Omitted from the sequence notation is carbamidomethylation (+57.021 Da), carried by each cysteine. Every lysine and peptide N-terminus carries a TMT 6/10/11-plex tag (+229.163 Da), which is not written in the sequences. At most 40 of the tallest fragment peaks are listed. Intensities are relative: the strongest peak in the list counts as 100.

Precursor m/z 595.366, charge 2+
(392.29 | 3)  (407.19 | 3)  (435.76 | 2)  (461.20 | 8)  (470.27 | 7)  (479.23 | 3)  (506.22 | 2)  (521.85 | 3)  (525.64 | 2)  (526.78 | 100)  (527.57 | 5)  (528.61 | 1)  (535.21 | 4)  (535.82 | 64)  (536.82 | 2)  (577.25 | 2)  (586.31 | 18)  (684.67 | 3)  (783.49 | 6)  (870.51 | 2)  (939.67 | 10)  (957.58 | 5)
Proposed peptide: VELLVSSIT, probability 90%
Mods: only the fixed ones
Chemical formula: C51[13C]4H97N10[15N]O17
Theoretical neutral mass: 1188.7168 Da
Explained intensity: 17%
Bond coverage: 3 of 8
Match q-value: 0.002
Protein: Transmembrane 9 superfamily member (PAPYR_7008, A0ABQ8UI02)
Residues: 32-40
Termini: one end was not made by the enzyme
Order not fixed by the main ion series: V1-V5, I8-T9
Peaks accounted for: 407.19 y4, 783.49 b5, 870.51 b6, 957.58 b7, 939.67 b7-H2O, 586.31 precursor-H2O++

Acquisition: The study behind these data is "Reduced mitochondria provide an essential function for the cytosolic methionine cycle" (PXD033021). Sample species: Paratrimastix pyriformis. Proteins were cut into peptides with trypsin. The fragmentation method was CID, and the measurements were made on Orbitrap Fusion. Fragment tolerance: 0.5 m/z.